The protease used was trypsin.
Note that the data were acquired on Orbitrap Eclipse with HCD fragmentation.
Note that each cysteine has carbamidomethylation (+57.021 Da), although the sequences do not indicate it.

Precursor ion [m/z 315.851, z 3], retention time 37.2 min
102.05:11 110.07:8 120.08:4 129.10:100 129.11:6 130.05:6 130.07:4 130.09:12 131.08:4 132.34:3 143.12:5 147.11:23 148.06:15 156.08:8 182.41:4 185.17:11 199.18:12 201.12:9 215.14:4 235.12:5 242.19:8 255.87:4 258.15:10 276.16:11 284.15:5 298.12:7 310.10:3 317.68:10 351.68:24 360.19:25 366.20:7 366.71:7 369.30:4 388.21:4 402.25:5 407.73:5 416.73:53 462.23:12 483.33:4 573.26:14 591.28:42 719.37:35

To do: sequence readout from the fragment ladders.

Precursor: m/z 315.851; charge: 3+; neutral mass: 944.531 Da.

Reading the y ions from the C-terminus, with water plus a proton (19.018) as the start:
y1 147.11: +128.09 = K
y2 276.16: +129.05 = E
y3 462.23: +186.07 = W
y4 591.28: +129.05 = E
y5 719.37: +128.09 = K
Spacing between the final y ion and MH+: 226.17 = maybe L/I + L/I

Result: [226.17]KEWEK, incomplete where a mass is shown.

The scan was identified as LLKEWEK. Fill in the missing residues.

LL accounts for the 226.17 gap (calc. 226.168).
Total: 944.533 Da calculated, 944.531 Da from the precursor.

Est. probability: 99%
Peaks accounted for: y(1) at 147.11 | y(2) at 276.16 | y(3) at 462.23 | y(4) at 591.28 | y(5) at 719.37 | y(5)++ at 360.19 | y(6)++ at 416.73 | y(1)-H2O at 129.10 | y(1)-NH3 at 130.09 | y(2)-H2O at 258.15 | y(2)-NH3++ at 130.07 | y(4)-H2O at 573.26 | y(5)-NH3++ at 351.68 | y(6)-H2O++ at 407.73 | a(2) at 199.18 | LK internal at 242.19 | imm E at 102.05